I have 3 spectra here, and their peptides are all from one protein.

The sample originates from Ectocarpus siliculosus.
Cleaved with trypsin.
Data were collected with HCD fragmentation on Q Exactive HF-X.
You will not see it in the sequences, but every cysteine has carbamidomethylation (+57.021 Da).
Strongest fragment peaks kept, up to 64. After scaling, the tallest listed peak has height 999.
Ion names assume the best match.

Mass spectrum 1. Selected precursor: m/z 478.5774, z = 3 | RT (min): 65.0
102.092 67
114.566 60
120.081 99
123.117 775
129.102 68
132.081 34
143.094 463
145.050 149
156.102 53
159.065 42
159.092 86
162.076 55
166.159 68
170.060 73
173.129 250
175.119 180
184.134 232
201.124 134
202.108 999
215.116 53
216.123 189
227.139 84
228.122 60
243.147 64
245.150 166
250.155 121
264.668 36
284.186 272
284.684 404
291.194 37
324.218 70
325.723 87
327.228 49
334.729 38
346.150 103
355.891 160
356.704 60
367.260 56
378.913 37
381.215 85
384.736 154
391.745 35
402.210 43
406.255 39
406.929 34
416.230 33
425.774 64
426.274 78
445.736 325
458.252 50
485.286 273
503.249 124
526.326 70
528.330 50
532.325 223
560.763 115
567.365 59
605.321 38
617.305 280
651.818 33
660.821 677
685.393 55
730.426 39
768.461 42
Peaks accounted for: y1 +R = 175.119; y3 +PW = 458.252; y4 +F = 605.321; y5^2+ +R = 381.215; y6^2+ +E = 445.736; y7^2+ +D = 503.249; y8^2+ +D = 560.763; y9^2+ +L = 617.305; y10^2+ +S = 660.821; b2 +LS = 201.124; y10-H2O^2+ = 651.818; a2 = 173.129; imm F = 120.081; imm W = 159.092
Ranked matches:
1) LSLDDERFPWR	0.99

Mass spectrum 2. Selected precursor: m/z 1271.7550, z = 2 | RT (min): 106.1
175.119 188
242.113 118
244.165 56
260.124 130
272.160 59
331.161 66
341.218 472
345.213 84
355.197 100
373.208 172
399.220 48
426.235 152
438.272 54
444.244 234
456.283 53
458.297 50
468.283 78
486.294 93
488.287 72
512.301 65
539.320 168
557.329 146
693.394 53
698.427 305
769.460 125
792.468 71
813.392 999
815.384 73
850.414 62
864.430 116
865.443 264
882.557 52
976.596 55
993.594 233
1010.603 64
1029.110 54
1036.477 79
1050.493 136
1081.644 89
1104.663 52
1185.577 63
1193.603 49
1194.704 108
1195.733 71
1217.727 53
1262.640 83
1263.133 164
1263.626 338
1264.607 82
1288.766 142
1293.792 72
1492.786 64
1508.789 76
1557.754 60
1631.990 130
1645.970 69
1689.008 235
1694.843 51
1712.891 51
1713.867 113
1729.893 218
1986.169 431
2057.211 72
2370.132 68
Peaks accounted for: y2 +PK = 244.165; y3 +P = 341.218; y4 +F = 488.287; y6 +PI = 698.427; y7 +A = 769.460; y9 +QL = 1010.603; y10 +A = 1081.644; y12 +VL = 1293.792; y15 +PLQ = 1631.990; y16 +G = 1689.008; y19 +PSL = 1986.169; y19^2+ = 993.594; y20 +A = 2057.211; y20^2+ = 1029.110; b3 +TSA = 260.124; b4 +I = 373.208; b5 +L = 486.294; b6 +A = 557.329; b3-H2O = 242.113; b4-H2O = 355.197; b5-H2O = 468.283; b6-H2O = 539.320; a4 = 345.213; a5 = 458.297; int SAI = 272.160; int PLQV = 438.272
Ranked matches:
1) TSAILAPSLGPLQVLAQLAPIFPPK	0.99

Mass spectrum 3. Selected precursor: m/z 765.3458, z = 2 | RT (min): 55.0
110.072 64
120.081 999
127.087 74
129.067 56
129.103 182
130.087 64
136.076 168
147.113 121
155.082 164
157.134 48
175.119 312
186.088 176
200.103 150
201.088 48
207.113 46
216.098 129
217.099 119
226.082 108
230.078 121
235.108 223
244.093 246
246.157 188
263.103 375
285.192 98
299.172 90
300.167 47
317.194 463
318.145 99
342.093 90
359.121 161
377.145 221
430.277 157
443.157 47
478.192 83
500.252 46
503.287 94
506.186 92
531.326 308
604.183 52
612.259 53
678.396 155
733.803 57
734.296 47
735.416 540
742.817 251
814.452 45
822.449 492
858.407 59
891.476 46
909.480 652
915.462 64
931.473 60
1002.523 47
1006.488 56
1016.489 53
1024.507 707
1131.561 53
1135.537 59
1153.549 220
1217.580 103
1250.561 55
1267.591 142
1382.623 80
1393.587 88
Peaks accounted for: y1 +R = 175.119; y2 +A = 246.157; y3 +A = 317.194; y4 +I = 430.277; y5 +T = 531.326; y6 +F = 678.396; y7 +G = 735.416; y8 +S = 822.449; y9 +S = 909.480; y10 +D = 1024.507; y11 +E = 1153.549; y12 +N = 1267.591; y13 +D = 1382.623; b2 +FD = 263.103; b3 +N = 377.145; b4 +E = 506.186; y3-NH3 = 300.167; y9-H2O = 891.476; y10-H2O = 1006.488; y11-H2O = 1135.537; y12-NH3 = 1250.561; a2 = 235.108; a4 = 478.192; int NE-CO = 216.098; int NE-H2O = 226.082; int DN = 230.078; int NE = 244.093; int DNE = 359.121; imm F = 120.081
Ranked matches:
1) FDNEDSSGFTIAAR	0.99

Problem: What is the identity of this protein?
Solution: Uncharacterized protein (Esi_0097_0002, D7G995).

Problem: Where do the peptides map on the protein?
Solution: LSLDDERFPWR (81-91), FDNEDSSGFTIAAR (92-105), TSAILAPSLGPLQVLAQLAPIFPPK (212-236).

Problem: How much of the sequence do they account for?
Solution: The covered part amounts to 50 of 382 residues (13%).